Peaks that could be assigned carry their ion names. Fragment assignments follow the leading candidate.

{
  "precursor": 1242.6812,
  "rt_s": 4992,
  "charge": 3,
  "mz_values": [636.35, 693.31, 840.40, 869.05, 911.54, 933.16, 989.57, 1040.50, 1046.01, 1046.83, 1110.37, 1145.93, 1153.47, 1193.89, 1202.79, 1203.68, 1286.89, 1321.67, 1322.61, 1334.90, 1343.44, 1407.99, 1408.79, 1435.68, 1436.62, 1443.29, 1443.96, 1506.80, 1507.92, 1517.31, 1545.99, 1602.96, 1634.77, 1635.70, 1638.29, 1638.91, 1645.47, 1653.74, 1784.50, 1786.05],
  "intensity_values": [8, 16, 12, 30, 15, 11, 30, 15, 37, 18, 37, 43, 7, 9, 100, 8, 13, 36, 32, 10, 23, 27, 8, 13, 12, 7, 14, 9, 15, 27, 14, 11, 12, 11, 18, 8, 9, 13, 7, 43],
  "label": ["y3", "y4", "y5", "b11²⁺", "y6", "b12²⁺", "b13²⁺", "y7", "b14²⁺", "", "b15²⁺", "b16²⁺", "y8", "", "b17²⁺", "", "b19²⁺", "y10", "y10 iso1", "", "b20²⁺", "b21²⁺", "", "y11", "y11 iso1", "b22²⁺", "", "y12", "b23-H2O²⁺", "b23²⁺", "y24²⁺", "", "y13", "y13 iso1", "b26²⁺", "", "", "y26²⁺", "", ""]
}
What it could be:
- [TMTpro]-DQSPGK[TMTpro]GTLEDQIIQANPALEAFGNAK[TMTpro] with an M+1 precursor (85%)
Modified residues: a TMTpro tag on the N-terminus, a TMTpro tag on K6 and a TMTpro tag on K27; Molecular formula: C145[13C]21H269N37[15N]6O52; Monoisotopic mass: 3724.0253 Da; Intensity explained: 82%; Bond coverage: 16 of 26; Protein match: Myosin-7 (MYH7, P12883); Protein positions: 208-234; Species: Homo sapiens; Measured neutral mass: 3725.022 Da (M+1 peak); Residues the ladder does not order: Q2-S3, P4-D11, P18-A19, N25-A26

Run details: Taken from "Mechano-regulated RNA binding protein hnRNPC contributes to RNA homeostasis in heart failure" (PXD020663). Sample organism: Homo sapiens. Proteolytic enzyme: trypsin. The mass spectrometer used was Orbitrap Fusion Lumos, with CID as the fragmentation method. Fragments were measured at unit resolution, so match them within 0.5 m/z.